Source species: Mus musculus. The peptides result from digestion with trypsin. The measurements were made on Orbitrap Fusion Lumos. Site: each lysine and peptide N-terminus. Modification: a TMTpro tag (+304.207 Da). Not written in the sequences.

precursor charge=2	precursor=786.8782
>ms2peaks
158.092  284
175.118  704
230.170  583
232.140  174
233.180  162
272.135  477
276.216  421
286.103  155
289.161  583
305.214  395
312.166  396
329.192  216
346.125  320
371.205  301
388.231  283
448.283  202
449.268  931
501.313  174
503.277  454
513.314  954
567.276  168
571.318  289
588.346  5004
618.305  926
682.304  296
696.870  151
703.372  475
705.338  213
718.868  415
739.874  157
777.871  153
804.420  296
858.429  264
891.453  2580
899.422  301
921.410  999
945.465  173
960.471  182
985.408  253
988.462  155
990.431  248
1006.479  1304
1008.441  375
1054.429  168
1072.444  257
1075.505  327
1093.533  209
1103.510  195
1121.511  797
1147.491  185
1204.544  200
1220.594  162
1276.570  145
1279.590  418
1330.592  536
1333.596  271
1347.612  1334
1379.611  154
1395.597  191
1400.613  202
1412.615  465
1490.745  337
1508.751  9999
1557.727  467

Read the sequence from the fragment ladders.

Neutral precursor mass: 1571.742 Da, from m/z 786.8782 at charge 2+.

Stepping through the y ions from the C-terminus, beginning from water plus a proton (19.018):
y1 175.118: +156.100 = R
y2 232.140: +57.022 = G
y3 289.161: +57.021 = G
y4 388.231: +99.070 = V
y5 501.313: +113.082 = L/I
y6 588.346: +87.033 = S
y7 703.372: +115.026 = a gap consistent with D
y8 804.420: +101.048 = T
y9 891.453: +87.033 = S
y10 1006.479: +115.026 = D
y11 1121.511: +115.032 = D
Beyond the last y ion, up to the whole peptide (MH+): 451.24 = M(+15.99) with the terminal +304.21

In the b series, reading runs from the N-terminus and begins at a proton (1.007):
b2 567.276: +566.269 = possibly D + M(+15.99), or M + M, after taking off the terminal +304.21
b3 682.304: +115.028 = D
b 985.408: +303.104 = residues left unassigned
b 1072.444: +87.036 = S

What the steps support is M[Oxidation]DDST[gap 115.026]SLVGGR; they leave the rest open. I and L are not distinguished.

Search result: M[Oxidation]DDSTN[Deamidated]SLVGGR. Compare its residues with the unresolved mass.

115.026 = N[Deamidated] (calculated 115.027)
Calculated mass 1571.742 Da; observed 1571.742 Da.

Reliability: 99%
Ion assignments: 588.35 y6+, 891.45 y9+, 1006.48 y10+, 921.41 b6-CH4SO+, 618.31 b3-CH4SO+, 1121.51 y11+, 175.12 y1+, 289.16 y3+, 272.14 y3-NH3+, 703.37 y7+, 503.28 b2-CH4SO+, 305.21 whole tag, 1008.44 b7-CH4SO+, 371.21 y4-NH3+, 804.42 y8+, 682.30 b3+, 571.32 y6-NH3+, 158.09 y1-NH3+, 388.23 y4+, 1072.44 b7+, 985.41 b6+, 705.34 b4-CH4SO+, 232.14 y2+, 501.31 y5+, 567.28 b2+, 1054.43 b7-H2O+, 1220.59 b9-CH4SO+, 988.46 y10-H2O+, 777.87 prec-H2O++